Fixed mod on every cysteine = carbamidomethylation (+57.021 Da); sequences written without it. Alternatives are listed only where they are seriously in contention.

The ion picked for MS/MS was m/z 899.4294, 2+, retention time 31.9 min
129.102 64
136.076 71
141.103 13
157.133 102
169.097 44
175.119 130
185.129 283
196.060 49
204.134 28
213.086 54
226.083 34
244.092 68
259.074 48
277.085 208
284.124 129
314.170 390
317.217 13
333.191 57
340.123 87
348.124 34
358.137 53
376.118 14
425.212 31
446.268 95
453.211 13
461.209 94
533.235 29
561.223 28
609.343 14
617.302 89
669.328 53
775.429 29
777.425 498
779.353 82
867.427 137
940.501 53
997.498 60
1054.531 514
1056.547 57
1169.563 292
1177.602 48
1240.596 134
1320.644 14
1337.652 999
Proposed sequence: LAEM(+15.99)PADGGYPAYLSAR [99%]
Modified residues: oxidation on M4; Elemental formula: C79H120N20O26S; Theoretical neutral mass: 1796.8403 Da; Mass error: +2.2 ppm; Intensity explained: 85%; Bond coverage: 13 of 16; Neutral mass: 1796.844 Da; Residues the ladder does not order: L1-A2, P11-A12, S15-A16
Interpreted peaks: 136.076 is Imm-Y, 141.103 is internal PA-CO, 157.133 is a2, 169.097 is internal PA, 175.119 is y1, 185.129 is b2, 244.092 is internal ADG, 259.074 is internal EM(+15.99)-H2O, 277.085 is internal EM(+15.99), 284.124 is internal PAD, 314.170 is b3, 333.191 is y3, 348.124 is internal AEM(+15.99), 446.268 is y4, 461.209 is b4, 609.343 is y5, 669.328 is y13++, 777.425 is y7, 867.427 is precursor-CH4SO++, 940.501 is y8, 997.498 is y9, 1054.531 is y10, 1169.563 is y11, 1240.596 is y12, 1320.644 is y13-NH3, 1337.652 is y13

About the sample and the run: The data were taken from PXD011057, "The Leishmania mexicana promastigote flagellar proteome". Taxon: Leishmania mexicana MHOM/GT/2001/U1103. Conditions of this sample: run type: fraction series; time: promastigote stage; material: deflagellated cell bodies; extract: detergent-soluble (1% octylglucoside supernatant); fraction: gel slice 3. The digest was prepared with trypsin. Analysis was carried out on Q Exactive.